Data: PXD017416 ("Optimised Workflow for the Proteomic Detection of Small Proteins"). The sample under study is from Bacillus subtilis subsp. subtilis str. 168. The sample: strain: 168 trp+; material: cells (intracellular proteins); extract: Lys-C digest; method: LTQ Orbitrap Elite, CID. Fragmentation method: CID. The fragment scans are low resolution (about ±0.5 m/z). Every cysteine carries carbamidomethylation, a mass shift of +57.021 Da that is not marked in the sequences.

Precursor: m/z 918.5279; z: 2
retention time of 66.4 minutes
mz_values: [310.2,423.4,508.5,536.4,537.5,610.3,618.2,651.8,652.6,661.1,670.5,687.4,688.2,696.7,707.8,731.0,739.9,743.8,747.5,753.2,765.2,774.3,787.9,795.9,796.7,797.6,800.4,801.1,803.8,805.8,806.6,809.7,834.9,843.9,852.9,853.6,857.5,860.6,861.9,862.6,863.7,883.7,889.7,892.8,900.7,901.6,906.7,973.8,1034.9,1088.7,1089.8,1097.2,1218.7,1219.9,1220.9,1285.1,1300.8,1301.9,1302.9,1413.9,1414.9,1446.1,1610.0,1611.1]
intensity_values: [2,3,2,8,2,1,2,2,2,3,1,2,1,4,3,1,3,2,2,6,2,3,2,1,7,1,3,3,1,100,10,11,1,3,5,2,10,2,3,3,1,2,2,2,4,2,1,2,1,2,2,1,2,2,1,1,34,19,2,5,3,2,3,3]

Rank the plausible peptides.
* ILPVLPDDLIERATASL, probability 99%

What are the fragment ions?
423.4 = b4+ | 536.4 = b5+ | 537.5 = b5+ isotope | 707.8 = y13++ | 747.5 = y7+ | 805.8 = y15++ | 809.7 = b15++ | 973.8 = y9+ | 1218.7 = b11+ | 1300.8 = y12+ | 1301.9 = y12+ isotope | 1413.9 = y13+ | 1414.9 = y13+ isotope | 1446.1 = b13+ | 1610.0 = y15+ | 1611.1 = y15+ isotope

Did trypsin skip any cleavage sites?
1, located after R12.

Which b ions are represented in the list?
b4, b5, b11, b13 and b15.